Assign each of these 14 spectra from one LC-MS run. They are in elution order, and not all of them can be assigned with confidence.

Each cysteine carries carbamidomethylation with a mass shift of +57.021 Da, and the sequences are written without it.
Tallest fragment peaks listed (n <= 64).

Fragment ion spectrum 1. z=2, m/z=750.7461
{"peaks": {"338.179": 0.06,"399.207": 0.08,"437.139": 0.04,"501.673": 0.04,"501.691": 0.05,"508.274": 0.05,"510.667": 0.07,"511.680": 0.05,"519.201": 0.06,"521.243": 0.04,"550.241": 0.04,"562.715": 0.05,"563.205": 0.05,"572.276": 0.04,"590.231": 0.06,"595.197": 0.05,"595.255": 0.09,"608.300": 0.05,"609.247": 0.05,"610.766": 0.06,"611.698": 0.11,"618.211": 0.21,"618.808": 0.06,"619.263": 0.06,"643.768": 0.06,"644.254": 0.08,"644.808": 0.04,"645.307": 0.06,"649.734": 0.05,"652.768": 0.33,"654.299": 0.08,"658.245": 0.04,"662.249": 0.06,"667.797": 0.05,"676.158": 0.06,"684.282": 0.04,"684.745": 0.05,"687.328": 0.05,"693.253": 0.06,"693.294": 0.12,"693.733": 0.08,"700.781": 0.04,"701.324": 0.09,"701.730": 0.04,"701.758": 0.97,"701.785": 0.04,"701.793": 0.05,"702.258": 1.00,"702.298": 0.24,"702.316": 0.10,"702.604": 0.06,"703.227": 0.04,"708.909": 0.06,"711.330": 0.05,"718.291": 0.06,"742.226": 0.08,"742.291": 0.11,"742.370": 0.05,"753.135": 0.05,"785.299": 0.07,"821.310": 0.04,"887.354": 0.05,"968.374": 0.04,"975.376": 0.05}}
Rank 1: DYSDHPS[+79.9663]GGS[+79.9663]YR
Posterior probability: 75%
Also possible: DYSDHPS[+79.9663]GGSY[+79.9663]R 15%; DYSDHPSGGS[+79.9663]Y[+79.9663]R 10%
Fragment matches, taking the likeliest candidate: 338.179 y2; 501.673 y8-H2O++; 510.667 y8++; 519.201 y9-H3PO4++; 521.243 y5-H3PO4; 562.715 y10-H3PO4++; 611.698 y10++; 618.211 b5; 644.254 y11-H3PO4++; 701.758 p-H3PO4++; 702.258 p-H3PO4++ M+1; 742.226 p-NH3++; 785.299 y7-H3PO4

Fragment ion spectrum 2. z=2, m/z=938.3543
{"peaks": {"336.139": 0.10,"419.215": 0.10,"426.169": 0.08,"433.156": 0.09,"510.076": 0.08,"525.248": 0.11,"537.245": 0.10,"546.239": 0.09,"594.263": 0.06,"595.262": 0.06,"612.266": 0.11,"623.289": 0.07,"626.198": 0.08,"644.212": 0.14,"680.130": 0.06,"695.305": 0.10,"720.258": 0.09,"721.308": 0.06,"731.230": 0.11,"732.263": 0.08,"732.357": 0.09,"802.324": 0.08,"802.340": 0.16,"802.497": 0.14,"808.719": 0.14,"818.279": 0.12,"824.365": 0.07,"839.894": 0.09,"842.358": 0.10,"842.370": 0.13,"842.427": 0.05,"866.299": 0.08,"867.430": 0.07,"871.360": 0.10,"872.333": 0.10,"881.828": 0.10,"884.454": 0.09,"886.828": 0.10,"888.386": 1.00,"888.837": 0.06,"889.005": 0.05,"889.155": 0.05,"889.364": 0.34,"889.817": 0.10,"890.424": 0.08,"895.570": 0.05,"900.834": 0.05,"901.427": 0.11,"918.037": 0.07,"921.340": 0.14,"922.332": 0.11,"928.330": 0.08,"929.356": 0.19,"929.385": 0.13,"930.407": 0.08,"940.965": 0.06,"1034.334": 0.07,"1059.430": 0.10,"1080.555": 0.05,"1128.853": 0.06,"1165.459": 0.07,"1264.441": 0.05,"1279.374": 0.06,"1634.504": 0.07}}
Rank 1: GGHSSVSTESESSSFHS[+79.9663]S
Posterior probability: 60%
Also possible: GGHSSVSTESESSSFHSS[+79.9663] 25%; GGHSSVSTESESSS[+79.9663]FHSS 5%
From protein: C-X-C chemokine receptor type 4 (CXCR4, P61073)
Protein positions: 335-352
Protein's organism: Homo sapiens
Fragment matches, taking the likeliest candidate: 426.169 b5; 433.156 internal-ESES; 525.248 b6; 546.239 y5-H3PO4; 594.263 b7-H2O; 612.266 b7; 626.198 y5-H2O; 644.212 y5; 695.305 b8-H2O; 731.230 y6; 802.340 b16++; 818.279 y7; 824.365 b9-H2O; 842.358 b9; 872.333 y16-H2O++; 889.364 p-H3PO4++; 900.834 y17-H2O++; 929.356 p-H2O++; 929.385 b10; 1034.334 y9; 1264.441 y11

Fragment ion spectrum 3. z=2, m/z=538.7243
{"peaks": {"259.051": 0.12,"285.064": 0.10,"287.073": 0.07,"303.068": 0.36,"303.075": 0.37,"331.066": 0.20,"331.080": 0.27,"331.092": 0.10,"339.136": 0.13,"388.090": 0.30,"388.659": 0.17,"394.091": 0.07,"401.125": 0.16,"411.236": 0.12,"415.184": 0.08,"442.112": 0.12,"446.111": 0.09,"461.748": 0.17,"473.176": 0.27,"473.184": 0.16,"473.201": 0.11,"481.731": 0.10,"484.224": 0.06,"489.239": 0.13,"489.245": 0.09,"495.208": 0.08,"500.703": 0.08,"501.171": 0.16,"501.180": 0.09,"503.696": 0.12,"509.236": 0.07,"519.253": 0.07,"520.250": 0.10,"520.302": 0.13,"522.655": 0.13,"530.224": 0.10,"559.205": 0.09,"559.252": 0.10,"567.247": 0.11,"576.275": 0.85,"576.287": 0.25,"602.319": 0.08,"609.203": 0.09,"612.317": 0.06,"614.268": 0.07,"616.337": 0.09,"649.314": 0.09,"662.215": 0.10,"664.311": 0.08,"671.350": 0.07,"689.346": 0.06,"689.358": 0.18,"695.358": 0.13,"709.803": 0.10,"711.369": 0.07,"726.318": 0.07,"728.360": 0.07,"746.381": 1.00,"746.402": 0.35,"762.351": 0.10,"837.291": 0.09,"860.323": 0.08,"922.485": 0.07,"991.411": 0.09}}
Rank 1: SY[+79.9663]GLGSEQR
Posterior probability: 99%
Also possible: n/a
Theoretical neutral mass: 1075.4336 Da
From protein: Activity-dependent neuroprotector homeobox protein (ADNP, Q9H2P0)
Protein positions: 377-385
Protein's organism: Homo sapiens
Fragment matches: 303.075 a2; 331.066 b2; 388.090 b3; 473.176 a4; 495.208 y8++; 501.171 b4; 519.253 y4; 559.252 y5-NH3; 576.275 y5; 671.350 y6-H2O; 689.358 y6; 728.360 y7-H2O; 746.381 y7

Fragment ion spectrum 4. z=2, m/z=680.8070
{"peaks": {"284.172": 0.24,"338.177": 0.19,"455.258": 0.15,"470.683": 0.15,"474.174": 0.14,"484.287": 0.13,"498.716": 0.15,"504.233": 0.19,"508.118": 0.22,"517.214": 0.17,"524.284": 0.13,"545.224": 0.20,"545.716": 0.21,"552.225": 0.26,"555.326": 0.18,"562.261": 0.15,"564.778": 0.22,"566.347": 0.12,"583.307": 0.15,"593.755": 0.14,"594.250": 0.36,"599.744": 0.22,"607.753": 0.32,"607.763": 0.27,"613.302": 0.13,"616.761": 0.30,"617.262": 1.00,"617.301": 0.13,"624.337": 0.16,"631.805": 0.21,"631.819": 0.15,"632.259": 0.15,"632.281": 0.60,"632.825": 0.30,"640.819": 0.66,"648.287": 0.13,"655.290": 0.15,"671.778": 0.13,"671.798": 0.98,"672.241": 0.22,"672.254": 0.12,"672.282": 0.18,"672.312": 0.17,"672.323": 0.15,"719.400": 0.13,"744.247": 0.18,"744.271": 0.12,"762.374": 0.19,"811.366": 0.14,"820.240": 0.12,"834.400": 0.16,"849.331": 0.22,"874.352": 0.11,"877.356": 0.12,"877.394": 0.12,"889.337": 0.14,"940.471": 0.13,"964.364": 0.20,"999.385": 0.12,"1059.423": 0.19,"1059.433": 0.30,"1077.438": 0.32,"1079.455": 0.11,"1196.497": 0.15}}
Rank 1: GREY[+79.9663]GYASLHK
Posterior probability: 65%
Also possible: GREYGY[+79.9663]ASLHK 35%
From protein: Chromodomain-helicase-DNA-binding protein 1 (CHD1, O14646)
Protein positions: 678-688
Protein's organism: Homo sapiens
Fragment matches, taking the likeliest candidate: 284.172 y2; 474.174 b8-NH3++; 484.287 y4; 555.326 y5; 607.753 b10++; 631.819 p-H3PO4++; 671.798 p-H2O++; 964.364 b8; 1059.433 b9-H2O; 1077.438 b9; 1196.497 b10-H2O

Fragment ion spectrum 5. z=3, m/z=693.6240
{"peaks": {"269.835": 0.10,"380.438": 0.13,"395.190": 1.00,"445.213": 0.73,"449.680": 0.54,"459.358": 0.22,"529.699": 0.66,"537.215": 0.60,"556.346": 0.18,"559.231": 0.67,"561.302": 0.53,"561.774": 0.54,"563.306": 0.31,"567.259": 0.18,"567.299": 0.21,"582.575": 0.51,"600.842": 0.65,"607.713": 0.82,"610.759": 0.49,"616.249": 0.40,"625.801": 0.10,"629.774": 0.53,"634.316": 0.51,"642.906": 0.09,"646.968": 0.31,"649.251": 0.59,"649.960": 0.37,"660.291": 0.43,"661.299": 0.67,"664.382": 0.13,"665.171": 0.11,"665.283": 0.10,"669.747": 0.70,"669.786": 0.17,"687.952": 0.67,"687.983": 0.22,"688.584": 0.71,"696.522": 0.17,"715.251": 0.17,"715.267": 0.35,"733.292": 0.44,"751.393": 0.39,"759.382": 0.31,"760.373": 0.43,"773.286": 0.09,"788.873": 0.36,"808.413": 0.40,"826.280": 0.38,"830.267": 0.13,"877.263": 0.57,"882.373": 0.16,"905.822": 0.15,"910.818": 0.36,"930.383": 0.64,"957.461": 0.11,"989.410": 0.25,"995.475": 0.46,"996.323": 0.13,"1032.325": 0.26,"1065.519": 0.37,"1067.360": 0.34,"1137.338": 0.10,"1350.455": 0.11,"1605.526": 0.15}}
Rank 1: GNS[+79.9663]RPGT[+79.9663]PSAEGGSTSSTLR
Posterior probability: 80%
Also possible: n/a
Fragment matches: 563.306 y5; 607.713 b11++; 649.251 b6; 687.952 p-NH3+++; 751.393 y7; 808.413 y8; 830.267 b7; 996.323 b9-H2O; 1065.519 y11; 1067.360 b10-H2O

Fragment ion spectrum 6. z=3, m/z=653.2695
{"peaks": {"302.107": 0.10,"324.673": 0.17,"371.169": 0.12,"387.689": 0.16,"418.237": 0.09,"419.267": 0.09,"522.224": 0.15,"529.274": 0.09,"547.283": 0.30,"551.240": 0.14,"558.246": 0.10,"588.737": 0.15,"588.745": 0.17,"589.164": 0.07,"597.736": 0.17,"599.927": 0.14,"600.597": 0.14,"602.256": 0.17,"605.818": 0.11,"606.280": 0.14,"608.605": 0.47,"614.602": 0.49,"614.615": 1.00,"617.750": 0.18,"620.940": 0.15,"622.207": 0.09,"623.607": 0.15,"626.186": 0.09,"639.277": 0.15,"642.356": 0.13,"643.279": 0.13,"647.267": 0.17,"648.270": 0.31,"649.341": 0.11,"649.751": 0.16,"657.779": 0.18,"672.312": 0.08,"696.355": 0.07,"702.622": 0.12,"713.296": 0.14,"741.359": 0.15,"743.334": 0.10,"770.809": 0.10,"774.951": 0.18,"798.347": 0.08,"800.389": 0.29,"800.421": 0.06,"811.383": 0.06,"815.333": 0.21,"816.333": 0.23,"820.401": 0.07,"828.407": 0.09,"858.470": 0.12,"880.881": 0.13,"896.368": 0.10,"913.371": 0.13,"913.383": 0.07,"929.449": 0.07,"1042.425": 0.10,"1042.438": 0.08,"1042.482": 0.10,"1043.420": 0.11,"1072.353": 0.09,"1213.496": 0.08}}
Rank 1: VY[+79.9663]RIEGDETS[+79.9663]TEAATR
Posterior probability: 65%
Also possible: VY[+79.9663]RIEGDETST[+79.9663]EAATR 25%; VY[+79.9663]RIEGDET[+79.9663]STEAATR 10%
From protein: DNA-directed RNA polymerases I, II, and III subunit RPABC3 (POLR2H, P52434)
Protein positions: 96-111
Protein's organism: Homo sapiens
Fragment matches, taking the likeliest candidate: 324.673 y6++; 371.169 b5++; 418.237 y4; 529.274 y5-H2O; 547.283 y5; 647.267 p-H2O+++; 798.347 b6; 815.333 y7; 880.881 y15-H3PO4++; 896.368 b7-NH3; 913.383 b7; 1042.425 b8; 1043.420 b8 M+1

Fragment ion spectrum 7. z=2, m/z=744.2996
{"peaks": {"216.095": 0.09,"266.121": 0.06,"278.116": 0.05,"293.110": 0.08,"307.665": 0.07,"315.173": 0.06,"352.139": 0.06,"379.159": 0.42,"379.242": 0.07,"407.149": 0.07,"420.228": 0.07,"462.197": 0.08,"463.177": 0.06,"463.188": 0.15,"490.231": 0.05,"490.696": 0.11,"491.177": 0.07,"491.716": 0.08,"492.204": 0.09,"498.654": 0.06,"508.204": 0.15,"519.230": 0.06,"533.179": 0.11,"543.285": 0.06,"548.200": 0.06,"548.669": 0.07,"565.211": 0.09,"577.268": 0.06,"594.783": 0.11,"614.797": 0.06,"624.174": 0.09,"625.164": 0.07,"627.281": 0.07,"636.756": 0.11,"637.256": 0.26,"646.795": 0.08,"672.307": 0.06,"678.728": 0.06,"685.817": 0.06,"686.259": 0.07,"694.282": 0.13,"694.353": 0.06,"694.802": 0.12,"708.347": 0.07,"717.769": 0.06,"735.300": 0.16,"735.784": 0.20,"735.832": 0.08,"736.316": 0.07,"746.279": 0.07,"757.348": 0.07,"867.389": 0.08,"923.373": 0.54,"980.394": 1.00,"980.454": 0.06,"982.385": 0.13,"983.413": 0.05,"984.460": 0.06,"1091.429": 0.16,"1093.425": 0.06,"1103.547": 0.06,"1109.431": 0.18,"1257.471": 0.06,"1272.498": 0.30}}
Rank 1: TNYEGPYY[+79.9663]ICK
Posterior probability: 55%
Also possible: TNYEGPY[+79.9663]YICK 40%
From protein: Zinc finger CCCH domain-containing protein 7A (ZC3H7A, Q8IWR0)
Protein positions: 497-507
Protein's organism: Homo sapiens
Fragment matches, taking the likeliest candidate: 216.095 b2; 379.159 b3; 420.228 y3; 462.197 y6++; 490.696 y7++; 491.177 b4-NH3; 508.204 b4; 548.200 b5-NH3; 636.756 y9++; 735.300 p-H2O++; 735.784 p-NH3++; 923.373 y6; 980.394 y7; 1091.429 y8-H2O; 1109.431 y8; 1272.498 y9

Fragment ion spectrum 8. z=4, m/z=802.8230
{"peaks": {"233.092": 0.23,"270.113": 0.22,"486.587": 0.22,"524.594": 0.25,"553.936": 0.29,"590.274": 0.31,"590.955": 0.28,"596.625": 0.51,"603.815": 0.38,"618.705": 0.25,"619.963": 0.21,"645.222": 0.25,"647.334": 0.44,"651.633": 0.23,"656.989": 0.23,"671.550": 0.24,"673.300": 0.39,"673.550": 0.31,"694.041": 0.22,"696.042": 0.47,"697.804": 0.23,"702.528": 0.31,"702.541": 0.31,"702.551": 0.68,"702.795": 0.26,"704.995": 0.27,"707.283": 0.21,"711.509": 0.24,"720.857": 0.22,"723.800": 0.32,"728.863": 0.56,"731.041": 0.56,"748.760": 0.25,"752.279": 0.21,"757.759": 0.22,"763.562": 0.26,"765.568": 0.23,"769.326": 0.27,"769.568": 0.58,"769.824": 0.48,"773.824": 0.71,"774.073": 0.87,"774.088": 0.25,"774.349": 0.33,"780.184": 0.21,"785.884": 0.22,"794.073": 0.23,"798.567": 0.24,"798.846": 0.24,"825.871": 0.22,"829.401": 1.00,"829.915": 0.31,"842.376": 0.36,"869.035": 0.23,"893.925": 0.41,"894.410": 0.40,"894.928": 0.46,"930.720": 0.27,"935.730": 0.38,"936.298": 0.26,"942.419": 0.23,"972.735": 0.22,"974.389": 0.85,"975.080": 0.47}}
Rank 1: GTEPS[+79.9663]TDGETS[+79.9663]EAESNYSVSEHHDTILR
Posterior probability: 15%
Also possible: GT[+79.9663]EPS[+79.9663]TDGETSEAESNYSVSEHHDTILR 15%; GTEPS[+79.9663]T[+79.9663]DGETSEAESNYSVSEHHDTILR 10%; GT[+79.9663]EPSTDGETS[+79.9663]EAESNYSVSEHHDTILR 10%
Fragment matches, taking the likeliest candidate: 603.815 y10++; 619.963 y16+++; 647.334 y11++; 728.863 y12++; 731.041 y25++++; 785.884 y13++; 798.567 p-NH3++++; 829.401 y14++; 893.925 y15++; 936.298 b9-H2O; 974.389 y25+++

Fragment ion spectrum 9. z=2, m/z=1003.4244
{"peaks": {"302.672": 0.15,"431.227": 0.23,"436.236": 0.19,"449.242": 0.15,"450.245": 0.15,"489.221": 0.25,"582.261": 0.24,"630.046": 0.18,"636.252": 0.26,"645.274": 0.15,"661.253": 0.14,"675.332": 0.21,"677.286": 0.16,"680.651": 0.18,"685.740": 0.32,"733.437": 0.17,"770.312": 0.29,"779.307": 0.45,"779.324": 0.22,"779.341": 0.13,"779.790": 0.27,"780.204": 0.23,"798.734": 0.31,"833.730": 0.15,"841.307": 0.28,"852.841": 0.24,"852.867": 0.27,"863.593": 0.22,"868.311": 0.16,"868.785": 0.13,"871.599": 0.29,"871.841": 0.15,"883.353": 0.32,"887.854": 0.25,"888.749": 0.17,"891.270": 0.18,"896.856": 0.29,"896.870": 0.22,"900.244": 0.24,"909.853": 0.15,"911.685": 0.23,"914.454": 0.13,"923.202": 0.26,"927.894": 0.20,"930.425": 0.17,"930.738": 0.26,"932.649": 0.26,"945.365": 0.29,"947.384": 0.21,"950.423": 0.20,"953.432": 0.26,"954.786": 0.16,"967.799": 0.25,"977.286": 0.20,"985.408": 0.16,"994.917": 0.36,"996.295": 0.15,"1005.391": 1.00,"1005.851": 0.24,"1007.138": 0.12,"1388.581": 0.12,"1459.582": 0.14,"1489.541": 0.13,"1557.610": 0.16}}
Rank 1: ITSFPESEGY[+79.9663]SYETSTK
Posterior probability: 25%
Also possible: ITSFPESEGYSY[+79.9663]ETSTK 25%; ITSFPESEGYS[+79.9663]YETSTK 20%; ITSFPES[+79.9663]EGYSYETSTK 10%
From protein: Microtubule-associated protein 1B (MAP1B, P46821)
Protein positions: 2014-2030
Protein's organism: Homo sapiens
Fragment matches, taking the likeliest candidate: 431.227 b4-H2O; 449.242 b4; 675.332 b6; 779.307 y13++; 852.841 y14++; 887.854 y15-NH3++; 930.425 b9-H2O; 994.917 p-NH3++; 1557.610 y13

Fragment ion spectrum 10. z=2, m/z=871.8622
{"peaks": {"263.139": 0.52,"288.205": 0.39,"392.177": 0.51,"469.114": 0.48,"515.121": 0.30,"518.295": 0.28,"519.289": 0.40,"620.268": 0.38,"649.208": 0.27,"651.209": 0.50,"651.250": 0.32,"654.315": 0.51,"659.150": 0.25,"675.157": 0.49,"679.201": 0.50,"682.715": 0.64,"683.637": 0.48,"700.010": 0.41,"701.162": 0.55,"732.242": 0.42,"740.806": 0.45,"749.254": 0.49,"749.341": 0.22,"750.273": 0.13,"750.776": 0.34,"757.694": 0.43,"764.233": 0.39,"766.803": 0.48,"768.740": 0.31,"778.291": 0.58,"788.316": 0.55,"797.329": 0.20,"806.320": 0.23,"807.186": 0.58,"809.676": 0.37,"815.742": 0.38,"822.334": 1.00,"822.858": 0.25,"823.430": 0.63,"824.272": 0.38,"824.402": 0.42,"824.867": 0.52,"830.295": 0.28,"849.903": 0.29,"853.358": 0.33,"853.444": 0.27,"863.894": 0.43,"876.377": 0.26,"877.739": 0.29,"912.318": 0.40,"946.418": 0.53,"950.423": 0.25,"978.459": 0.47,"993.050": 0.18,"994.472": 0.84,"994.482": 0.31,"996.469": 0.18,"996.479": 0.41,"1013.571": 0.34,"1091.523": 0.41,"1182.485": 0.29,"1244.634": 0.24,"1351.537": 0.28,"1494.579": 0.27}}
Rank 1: VYENY[+79.9663]PTYDLTER
Posterior probability: 90%
Also possible: n/a
Theoretical neutral mass: 1741.7236 Da
From protein: Protein DEK (DEK, P35659)
Protein positions: 350-362
Protein's organism: Homo sapiens
Fragment matches: 263.139 b2; 392.177 b3; 518.295 y4; 740.806 y11++; 749.254 b5; 822.334 y12++; 994.482 y8; 1351.537 y10

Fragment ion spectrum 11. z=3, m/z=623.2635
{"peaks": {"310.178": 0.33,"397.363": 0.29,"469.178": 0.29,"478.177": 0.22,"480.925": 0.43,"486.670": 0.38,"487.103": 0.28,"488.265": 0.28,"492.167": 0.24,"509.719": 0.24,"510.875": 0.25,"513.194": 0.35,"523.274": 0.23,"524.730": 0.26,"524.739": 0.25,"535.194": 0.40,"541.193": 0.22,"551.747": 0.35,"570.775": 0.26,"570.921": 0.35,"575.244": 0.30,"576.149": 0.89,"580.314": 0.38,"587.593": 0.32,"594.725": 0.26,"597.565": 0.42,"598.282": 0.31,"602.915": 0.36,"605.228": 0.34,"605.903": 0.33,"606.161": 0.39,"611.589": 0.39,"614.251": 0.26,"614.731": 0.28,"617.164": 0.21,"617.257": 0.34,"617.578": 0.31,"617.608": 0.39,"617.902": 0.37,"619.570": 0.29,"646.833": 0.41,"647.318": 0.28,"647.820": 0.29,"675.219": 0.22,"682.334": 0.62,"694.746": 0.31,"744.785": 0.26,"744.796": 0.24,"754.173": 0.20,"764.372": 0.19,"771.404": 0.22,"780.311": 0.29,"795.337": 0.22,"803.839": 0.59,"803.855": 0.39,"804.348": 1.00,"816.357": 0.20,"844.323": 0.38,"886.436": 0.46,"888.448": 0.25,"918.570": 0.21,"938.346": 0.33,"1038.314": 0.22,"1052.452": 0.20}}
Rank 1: CTY[+79.9663]AVGNHDFIEAYK
Posterior probability: 90%
Also possible: n/a
Theoretical neutral mass: 1866.7648 Da
From protein: PCI domain-containing protein 2 (PCID2, Q5JVF3)
Protein positions: 68-82
Protein's organism: Homo sapiens
Fragment matches: 310.178 y2; 487.103 b3-H2O; 492.167 b8++; 576.149 b4; 617.257 p-H2O+++; 617.578 p-NH3+++; 675.219 b5; 682.334 y12++; 795.337 y13-NH3++; 803.855 y13++

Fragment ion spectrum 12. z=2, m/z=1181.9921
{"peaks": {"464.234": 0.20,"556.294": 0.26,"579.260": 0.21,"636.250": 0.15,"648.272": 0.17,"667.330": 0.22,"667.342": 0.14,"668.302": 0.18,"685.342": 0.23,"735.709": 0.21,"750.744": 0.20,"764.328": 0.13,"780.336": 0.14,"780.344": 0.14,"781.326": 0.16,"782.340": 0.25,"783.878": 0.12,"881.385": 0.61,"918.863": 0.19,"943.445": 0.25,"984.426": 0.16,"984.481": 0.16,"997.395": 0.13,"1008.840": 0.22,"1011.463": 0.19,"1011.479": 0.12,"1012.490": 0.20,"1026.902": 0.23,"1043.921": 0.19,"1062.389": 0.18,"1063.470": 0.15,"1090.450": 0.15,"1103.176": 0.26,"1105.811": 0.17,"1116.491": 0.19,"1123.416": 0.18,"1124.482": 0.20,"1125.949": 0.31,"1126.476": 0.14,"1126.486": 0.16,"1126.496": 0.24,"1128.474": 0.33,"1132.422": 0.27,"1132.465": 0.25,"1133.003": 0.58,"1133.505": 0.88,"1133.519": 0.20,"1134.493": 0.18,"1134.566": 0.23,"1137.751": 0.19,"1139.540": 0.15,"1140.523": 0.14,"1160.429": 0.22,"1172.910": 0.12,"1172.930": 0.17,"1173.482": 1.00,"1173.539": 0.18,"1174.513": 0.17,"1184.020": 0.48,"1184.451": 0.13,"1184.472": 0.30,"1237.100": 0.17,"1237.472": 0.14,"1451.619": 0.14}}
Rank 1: IAELEEEQS[+79.9663]QGSTTNSDWMK
Posterior probability: 85%
Also possible: n/a
Theoretical neutral mass: 2361.9672 Da
From protein: Microtubule-associated protein 1B (MAP1B, P46821)
Protein positions: 328-347
Protein's organism: Homo sapiens
Fragment matches: 464.234 y3; 556.294 b5; 579.260 y4; 667.330 b6-H2O; 685.342 b6; 780.336 y6; 881.385 y7; 1011.463 b9-H3PO4; 1126.486 y10; 1133.003 p-H3PO4++; 1133.505 p-H3PO4++ M+1; 1173.482 p-NH3++; 1451.619 y13-H3PO4

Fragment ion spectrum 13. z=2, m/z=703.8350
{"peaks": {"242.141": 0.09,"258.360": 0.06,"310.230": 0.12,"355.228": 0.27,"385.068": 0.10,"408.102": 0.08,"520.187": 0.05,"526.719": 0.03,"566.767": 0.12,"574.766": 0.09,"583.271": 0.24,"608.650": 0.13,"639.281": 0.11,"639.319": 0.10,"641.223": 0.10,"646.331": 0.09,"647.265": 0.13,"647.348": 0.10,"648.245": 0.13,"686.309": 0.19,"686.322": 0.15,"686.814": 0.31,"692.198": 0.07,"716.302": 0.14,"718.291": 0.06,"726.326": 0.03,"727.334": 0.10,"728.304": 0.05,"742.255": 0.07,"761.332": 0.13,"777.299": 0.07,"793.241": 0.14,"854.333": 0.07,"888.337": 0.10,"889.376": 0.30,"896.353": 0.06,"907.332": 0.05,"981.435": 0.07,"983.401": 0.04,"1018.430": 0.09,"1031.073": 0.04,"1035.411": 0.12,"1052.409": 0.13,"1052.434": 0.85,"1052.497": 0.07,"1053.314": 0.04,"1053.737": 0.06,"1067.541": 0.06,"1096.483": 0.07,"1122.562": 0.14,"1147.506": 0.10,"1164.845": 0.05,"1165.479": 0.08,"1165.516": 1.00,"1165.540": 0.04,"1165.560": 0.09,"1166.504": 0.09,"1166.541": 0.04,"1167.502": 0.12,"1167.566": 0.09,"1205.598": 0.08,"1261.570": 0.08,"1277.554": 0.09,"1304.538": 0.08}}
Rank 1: LQIYY[+79.9663]QELEK
Posterior probability: 98%
Also possible: n/a
Theoretical neutral mass: 1405.6530 Da
From protein: Cytoplasmic dynein 2 heavy chain 1 (DYNC2H1, Q8NCM8)
Protein positions: 1044-1053
Protein's organism: Homo sapiens
Fragment matches: 355.228 b3; 520.187 internal-IYY[+79.9663]; 526.719 y7++; 583.271 y8++; 646.331 y5; 648.245 internal-QIYY[+79.9663]; 761.332 b5; 889.376 b6; 1018.430 b7; 1035.411 y7-NH3; 1052.434 y7; 1147.506 y8-H2O; 1165.516 y8

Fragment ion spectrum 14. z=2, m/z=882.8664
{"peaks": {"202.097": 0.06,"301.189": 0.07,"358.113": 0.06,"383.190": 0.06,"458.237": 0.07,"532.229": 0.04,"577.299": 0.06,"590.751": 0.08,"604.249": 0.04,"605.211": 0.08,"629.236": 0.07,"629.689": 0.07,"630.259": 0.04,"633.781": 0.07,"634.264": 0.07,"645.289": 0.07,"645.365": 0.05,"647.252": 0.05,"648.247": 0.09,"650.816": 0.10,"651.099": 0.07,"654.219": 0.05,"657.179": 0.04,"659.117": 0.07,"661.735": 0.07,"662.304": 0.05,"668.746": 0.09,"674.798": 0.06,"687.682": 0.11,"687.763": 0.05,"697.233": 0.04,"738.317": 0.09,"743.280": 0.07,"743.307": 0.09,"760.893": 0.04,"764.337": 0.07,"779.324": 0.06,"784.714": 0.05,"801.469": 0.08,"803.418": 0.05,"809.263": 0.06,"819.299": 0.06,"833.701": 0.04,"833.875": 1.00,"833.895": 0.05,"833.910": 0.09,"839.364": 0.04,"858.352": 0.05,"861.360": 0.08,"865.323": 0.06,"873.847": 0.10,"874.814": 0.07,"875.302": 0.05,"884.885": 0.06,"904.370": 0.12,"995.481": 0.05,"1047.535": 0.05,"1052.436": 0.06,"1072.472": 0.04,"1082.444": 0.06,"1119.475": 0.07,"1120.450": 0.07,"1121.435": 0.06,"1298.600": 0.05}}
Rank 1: SSDELDAWTDFRS[+79.9663]R
Posterior probability: 90%
Also possible: n/a
Theoretical neutral mass: 1763.7152 Da
From protein: Forkhead box protein O3 (FOXO3, O43524)
Protein positions: 299-312
Protein's organism: Homo sapiens
Fragment matches: 532.229 b5; 629.236 b6-H2O; 645.289 y4; 647.252 b6; 738.317 y11++; 743.280 y5-NH3; 833.875 p-H3PO4++; 839.364 y13++; 861.360 y6; 873.847 p-H2O++; 904.370 b8; 1120.450 b10

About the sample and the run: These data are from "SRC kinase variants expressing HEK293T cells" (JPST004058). Sample origin: Homo sapiens. Conditions of this sample: strain: HEK293T; material: cell lysate; extract: TiO2 phosphopeptide enrichment. Cleaved with trypsin.